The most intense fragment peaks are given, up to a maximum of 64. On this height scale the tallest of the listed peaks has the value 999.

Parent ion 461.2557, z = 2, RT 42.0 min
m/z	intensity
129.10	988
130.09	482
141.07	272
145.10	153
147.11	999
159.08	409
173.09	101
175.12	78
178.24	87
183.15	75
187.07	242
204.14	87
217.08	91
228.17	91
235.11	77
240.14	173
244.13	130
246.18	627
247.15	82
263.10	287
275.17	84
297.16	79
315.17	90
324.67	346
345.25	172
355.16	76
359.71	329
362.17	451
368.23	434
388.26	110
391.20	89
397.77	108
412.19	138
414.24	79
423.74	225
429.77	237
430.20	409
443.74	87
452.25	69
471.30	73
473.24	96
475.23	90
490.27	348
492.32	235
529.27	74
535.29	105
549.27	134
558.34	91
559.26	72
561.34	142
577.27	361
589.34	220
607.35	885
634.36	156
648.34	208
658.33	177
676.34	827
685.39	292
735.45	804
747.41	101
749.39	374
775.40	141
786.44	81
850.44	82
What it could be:
1. GEKDFVVK, secure
Chemical formula: C42H68N10O13
Calculated mass: 920.4967 Da
Bonds covered: 6 of 7
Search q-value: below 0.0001
Source protein: Translocon-associated protein subunit alpha (trap-1, Q95XT5)
Species: Caenorhabditis elegans
Order not fixed by the main ion series: G1-E2
Identified fragments: y1 = 147.11; y1-18 = 129.10; y5 = 607.35; b6 = 676.34; y6 = 735.45; y2 = 246.18; y1-17 = 130.09; internal DFV = 362.17; y6^2+ = 368.23; a2 = 159.08; b4 = 430.20; b5 = 577.27; internal KDFV = 490.27; y6-17^2+ = 359.71; internal DF = 263.10; b2 = 187.07; y4 = 492.32; y7-18^2+ = 423.74; y5-18 = 589.34; a6 = 648.34; b6-18 = 658.33; y3 = 345.25; b7 = 775.40; b4-18 = 412.19; a5 = 549.27; internal KD = 244.13; a7 = 747.41; y2-18 = 228.17; b3 = 315.17; internal KDF = 391.20; internal FV = 247.15; b3-18 = 297.16; internal DF-28 = 235.11; b5-18 = 559.26

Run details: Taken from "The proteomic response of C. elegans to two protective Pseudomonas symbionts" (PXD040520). In terms of species, the sample is from Caenorhabditis elegans. Sample details: material: whole body; genotype: wild type; treatment: Pseudomonas lurida MYb11; time: 12 h post L4 (young adult); medium: peptone-free medium plates. Digestion of the proteins employed trypsin. The fragmentation method was HCD, and the measurements were made on Orbitrap Fusion Lumos.